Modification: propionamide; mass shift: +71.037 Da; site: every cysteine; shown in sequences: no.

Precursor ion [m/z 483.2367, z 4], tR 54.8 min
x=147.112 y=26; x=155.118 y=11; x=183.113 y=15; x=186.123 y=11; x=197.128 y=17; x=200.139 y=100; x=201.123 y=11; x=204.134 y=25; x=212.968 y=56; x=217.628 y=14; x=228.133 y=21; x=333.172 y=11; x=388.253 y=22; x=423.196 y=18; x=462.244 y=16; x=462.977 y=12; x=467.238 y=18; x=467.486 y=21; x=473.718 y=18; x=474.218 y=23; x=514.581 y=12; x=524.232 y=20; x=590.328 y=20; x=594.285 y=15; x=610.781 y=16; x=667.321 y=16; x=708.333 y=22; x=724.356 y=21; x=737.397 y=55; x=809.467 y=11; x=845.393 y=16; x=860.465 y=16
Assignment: M[Oxidation]IQHALDFIHNFNEGK (prob. 99%)
Modified residues: oxidation on M1
Formula: C86H128N24O25S
Calculated mass: 1928.9203 Da
Bond coverage: 9 of 15
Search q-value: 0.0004
Protein's organism: Bos taurus
Neutral mass: 1928.918 Da
Ions assigned:
147.112 → y1
186.123 → y2-H2O
197.128 → b2-CH4SO
204.134 → y2
333.172 → y3
423.196 → y7++
462.244 → b4-CH4SO
467.238 → p-CH4SO++++
467.486 → p-CH4SO++++ isotope
514.581 → y13+++
594.285 → y5
610.781 → y10++
667.321 → y11++
708.333 → y6
845.393 → y7

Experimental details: In terms of species, the sample is from Bos taurus. Sample details: strain: German Holstein; material: kidney cortex and medulla; medium: total mixed ration, 15% crude protein. Protein cleavage by trypsin. For these measurements the instrument was Q Exactive HF.